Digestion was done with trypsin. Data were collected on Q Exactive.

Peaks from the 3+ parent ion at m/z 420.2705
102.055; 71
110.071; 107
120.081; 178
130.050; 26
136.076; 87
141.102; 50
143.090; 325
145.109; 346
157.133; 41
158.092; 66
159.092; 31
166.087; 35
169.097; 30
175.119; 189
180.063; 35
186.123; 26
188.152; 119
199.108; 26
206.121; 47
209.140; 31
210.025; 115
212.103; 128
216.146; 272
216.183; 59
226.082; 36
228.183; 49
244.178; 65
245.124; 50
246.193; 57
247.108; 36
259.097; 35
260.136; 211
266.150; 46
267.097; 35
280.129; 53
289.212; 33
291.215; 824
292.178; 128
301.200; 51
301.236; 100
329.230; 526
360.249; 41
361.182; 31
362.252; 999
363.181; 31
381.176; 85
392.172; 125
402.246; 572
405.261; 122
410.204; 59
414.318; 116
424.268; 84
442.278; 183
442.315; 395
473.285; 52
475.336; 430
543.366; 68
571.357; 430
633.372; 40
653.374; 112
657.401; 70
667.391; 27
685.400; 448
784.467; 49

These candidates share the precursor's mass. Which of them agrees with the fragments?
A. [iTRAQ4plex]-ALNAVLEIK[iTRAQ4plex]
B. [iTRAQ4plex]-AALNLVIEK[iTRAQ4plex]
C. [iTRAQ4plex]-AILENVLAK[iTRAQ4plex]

Answer: C

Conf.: very strong
Marked peaks: y2 = 362.252 | y1 = 291.215 | b2 = 329.230 | b5 = 685.400 | b4 = 571.357 | y3 = 475.336 | b3 = 442.315 | tag ion = 145.109 | b1 = 216.146 | a1 = 188.152 | a3 = 414.318 | a2 = 301.236 | immonium E = 102.055 | a5 = 657.401 | a4 = 543.366 | b6 = 784.467 | b5-H2O = 667.391